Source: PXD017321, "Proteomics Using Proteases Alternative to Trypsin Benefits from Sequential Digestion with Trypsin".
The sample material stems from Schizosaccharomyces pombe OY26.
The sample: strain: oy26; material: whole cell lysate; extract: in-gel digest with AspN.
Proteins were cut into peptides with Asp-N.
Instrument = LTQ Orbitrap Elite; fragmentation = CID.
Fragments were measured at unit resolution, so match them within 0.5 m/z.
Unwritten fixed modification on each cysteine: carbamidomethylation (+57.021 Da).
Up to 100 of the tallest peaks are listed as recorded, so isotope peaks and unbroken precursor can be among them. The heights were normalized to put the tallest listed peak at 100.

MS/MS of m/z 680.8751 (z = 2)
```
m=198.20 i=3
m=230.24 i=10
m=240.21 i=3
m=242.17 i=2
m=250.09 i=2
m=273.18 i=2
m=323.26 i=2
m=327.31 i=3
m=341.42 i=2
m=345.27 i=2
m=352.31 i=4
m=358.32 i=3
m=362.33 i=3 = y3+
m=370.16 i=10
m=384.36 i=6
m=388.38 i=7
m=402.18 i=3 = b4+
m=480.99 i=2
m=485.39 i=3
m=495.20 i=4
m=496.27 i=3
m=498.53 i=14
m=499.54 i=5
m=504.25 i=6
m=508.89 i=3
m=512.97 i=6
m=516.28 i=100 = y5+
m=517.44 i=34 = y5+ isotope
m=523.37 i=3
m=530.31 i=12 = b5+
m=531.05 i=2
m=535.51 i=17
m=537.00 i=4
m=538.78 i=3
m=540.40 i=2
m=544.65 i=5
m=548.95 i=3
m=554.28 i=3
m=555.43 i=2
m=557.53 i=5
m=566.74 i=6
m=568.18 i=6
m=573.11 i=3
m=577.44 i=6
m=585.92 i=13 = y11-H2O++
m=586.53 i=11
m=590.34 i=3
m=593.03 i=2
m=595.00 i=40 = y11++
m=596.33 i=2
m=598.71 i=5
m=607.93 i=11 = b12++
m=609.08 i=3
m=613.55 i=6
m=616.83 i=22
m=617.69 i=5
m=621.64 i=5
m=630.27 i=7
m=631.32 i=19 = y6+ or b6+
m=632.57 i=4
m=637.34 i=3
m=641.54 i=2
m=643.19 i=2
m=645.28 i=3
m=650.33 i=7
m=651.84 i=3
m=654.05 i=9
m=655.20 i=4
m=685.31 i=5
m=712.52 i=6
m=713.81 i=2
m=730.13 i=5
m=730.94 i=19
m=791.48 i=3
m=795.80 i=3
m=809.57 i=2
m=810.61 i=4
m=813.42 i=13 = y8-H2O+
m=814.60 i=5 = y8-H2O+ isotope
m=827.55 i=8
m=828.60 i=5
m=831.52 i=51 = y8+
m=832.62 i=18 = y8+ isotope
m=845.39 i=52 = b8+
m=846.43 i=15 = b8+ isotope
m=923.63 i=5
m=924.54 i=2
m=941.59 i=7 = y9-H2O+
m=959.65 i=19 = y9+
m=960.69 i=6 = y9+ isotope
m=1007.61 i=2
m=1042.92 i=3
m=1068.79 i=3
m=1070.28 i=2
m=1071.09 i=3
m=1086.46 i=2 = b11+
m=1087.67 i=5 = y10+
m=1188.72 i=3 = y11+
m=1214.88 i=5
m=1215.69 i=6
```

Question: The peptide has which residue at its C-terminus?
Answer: Lysine, i.e. K.

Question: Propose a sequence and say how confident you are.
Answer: TATQKTVDGPSKK (99%)

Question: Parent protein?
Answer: Glyceraldehyde-3-phosphate dehydrogenase 2 (gpd3, O43026), residues 182 to 194; number of other genes with the same peptide: 1.

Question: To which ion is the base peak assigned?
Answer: Identity of m/z 516.28: y5+ - the last 5 residues (GPSKK), charge 1+.

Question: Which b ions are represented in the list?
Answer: b4, b5, b8, b11 and b12.